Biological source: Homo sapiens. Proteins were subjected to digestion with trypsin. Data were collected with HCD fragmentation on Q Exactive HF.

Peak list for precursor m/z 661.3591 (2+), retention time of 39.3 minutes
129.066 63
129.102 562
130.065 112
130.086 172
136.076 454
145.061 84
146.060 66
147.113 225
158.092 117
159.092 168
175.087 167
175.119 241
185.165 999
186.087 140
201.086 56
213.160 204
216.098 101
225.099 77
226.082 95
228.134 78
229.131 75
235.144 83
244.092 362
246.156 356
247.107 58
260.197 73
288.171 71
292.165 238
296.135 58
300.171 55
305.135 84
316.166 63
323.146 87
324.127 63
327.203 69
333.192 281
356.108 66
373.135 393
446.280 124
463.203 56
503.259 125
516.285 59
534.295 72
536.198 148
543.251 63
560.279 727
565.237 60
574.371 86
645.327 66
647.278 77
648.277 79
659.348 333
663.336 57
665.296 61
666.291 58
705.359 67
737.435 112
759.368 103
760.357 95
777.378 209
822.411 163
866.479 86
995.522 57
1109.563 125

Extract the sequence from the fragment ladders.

The precursor is at m/z 661.3591, its charge is 2+, and its neutral mass is 1320.704 Da.

y series, C-terminal residue first, counted from water plus a proton (19.018):
y1 147.113: +128.095 = K
y2 333.192: +186.079 = W
y3 446.280: +113.088 = L/I
y4 574.371: +128.091 = K
y5 737.435: +163.064 = Y
y6 866.479: +129.044 = E
y7 995.522: +129.043 = E
y8 1109.563: +114.041 = N
From the final y ion to the whole peptide (MH+): 212.15 = tentatively L/I + V, order unknown

b ladder from the N-terminus, baseline proton = 1.007:
b2 213.160: +212.153 = tentatively L/I + V, order unknown
b3 327.203: +114.043 = N

Putting the steps together: {212.153}NEEYKLWK. This is not a full sequence. Read L as L or I.

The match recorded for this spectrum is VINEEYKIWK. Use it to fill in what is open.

VI accounts for the 212.153 gap (calc. 212.152).
Calculated mass 1320.708 Da; observed 1320.704 Da.

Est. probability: 0.99
Ion assignments: y1-H2O at 129.102, y1-NH3 at 130.086, imm Y at 136.076, y1 at 147.113, imm W at 159.092, a2 at 185.165, b2 at 213.160, y2-NH3 at 316.166, b3 at 327.203, y2 at 333.192, int NEE at 373.135, y3 at 446.280, int EYKI at 534.295, int NEEY at 536.198, y4 at 574.371, y5 at 737.435, y6 at 866.479, y7 at 995.522, y8 at 1109.563